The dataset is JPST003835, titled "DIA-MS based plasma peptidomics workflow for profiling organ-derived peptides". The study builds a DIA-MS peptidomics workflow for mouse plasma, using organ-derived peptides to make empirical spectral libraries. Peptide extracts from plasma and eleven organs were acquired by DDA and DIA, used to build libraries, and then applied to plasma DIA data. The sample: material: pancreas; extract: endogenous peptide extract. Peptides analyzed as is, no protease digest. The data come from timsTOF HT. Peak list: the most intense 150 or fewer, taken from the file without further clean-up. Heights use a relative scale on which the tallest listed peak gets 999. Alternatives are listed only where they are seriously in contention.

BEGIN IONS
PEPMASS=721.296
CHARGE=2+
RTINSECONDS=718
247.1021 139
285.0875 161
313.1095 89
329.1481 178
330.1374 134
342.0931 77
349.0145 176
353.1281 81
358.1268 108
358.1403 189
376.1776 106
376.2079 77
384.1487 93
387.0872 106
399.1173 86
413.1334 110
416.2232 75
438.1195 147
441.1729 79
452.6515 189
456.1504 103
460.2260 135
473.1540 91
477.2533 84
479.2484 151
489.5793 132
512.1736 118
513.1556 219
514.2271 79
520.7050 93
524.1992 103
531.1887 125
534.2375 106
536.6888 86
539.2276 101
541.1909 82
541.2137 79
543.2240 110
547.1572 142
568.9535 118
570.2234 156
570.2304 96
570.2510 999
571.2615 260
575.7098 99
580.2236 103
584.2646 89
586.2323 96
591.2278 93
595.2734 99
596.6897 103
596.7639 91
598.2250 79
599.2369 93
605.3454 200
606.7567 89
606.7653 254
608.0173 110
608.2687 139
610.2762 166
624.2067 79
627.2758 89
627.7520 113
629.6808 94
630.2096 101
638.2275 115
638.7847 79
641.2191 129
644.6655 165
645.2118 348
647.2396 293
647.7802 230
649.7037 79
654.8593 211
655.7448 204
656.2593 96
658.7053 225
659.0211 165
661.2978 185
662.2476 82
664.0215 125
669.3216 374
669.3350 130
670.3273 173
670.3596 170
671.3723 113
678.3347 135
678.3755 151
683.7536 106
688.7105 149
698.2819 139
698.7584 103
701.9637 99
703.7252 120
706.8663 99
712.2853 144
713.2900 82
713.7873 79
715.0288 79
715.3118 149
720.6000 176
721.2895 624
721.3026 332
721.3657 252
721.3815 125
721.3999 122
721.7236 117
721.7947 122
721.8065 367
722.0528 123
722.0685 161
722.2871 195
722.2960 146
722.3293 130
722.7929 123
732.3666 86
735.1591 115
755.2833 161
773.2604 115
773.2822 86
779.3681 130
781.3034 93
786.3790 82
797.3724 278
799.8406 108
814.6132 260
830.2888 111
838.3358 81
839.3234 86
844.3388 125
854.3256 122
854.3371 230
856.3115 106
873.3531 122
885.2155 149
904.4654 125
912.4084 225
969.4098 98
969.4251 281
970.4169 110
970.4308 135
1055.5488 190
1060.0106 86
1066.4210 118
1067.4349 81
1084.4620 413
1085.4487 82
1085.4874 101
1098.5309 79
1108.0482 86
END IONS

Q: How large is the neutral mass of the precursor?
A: 1440.577 Da, i.e. (m/z − 1.00728) × 2.

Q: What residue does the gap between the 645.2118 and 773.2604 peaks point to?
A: Peak-to-peak difference 128.0486; matches glutamine (Q), residue mass 128.0586.

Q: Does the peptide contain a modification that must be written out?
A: No, none.

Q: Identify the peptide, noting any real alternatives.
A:
1. DGGQDGDQVGHEDL (0.99)

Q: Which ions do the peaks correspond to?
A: 376.18: y3; 570.25: y5; 669.32: y6; 797.37: y7; 912.41: y8; 969.43: y9; 1084.46: y10; 606.77: y11++; 358.14: b4; 473.15: b5; 645.21: b7; 773.26: b8; 1066.42: b11; 598.23: b12++; 655.74: b13++; 779.37: y7-H2O; 512.17: b6-H2O; 513.16: b6-NH3; 854.33: b9-H2O; 647.24: b13-NH3++; 712.29: precursor-H2O++; 670.33: y6 13C; 970.43: y9 13C

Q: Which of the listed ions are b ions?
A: b4, b5, b7, b8, b11, b12 and b13.